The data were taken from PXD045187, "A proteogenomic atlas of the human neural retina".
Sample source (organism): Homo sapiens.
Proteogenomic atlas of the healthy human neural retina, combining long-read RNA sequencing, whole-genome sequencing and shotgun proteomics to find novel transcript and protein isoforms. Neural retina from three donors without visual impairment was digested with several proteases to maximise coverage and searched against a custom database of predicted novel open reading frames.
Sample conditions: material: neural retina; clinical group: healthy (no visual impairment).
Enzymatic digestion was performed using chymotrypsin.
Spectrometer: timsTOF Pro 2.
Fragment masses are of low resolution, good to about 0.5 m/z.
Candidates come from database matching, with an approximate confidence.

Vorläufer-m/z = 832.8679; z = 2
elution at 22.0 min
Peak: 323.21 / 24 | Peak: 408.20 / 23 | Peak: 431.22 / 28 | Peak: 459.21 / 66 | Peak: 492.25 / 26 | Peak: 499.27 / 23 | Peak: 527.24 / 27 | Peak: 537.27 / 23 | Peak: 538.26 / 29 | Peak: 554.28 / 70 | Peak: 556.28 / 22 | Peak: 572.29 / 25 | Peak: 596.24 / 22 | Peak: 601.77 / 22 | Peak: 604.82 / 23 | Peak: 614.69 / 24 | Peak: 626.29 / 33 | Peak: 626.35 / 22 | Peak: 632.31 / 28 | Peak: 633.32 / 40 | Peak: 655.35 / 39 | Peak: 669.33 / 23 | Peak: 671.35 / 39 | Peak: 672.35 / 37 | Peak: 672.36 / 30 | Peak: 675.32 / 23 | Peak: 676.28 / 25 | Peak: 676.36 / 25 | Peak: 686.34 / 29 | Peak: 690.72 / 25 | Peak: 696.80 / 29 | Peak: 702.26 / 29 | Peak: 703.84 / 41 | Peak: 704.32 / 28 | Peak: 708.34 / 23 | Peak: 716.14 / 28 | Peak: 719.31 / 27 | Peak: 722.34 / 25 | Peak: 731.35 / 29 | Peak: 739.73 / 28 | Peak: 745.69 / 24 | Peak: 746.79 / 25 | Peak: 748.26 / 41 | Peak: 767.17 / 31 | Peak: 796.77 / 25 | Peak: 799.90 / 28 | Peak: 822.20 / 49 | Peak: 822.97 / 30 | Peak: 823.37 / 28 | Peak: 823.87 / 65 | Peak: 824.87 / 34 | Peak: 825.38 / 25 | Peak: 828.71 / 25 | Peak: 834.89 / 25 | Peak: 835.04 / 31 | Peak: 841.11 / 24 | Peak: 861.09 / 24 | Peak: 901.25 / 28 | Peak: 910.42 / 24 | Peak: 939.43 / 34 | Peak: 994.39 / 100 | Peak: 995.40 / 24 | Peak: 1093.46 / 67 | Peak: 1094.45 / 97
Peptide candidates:
1. GDANTIVC[Carbamidomethyl]NSKDGGAW, probability 0.75
Neutral mass: 1663.721 Da
Fragment assignments: 431.22 (a5) | 459.21 (b5) | 554.28 (b6-H2O) | 572.29 (b6) | 633.32 (y6) | 671.35 (b7) | 823.87 (parent-H2O++) | 994.39 (y9) | 995.40 (y9 isotope) | 1093.46 (y10)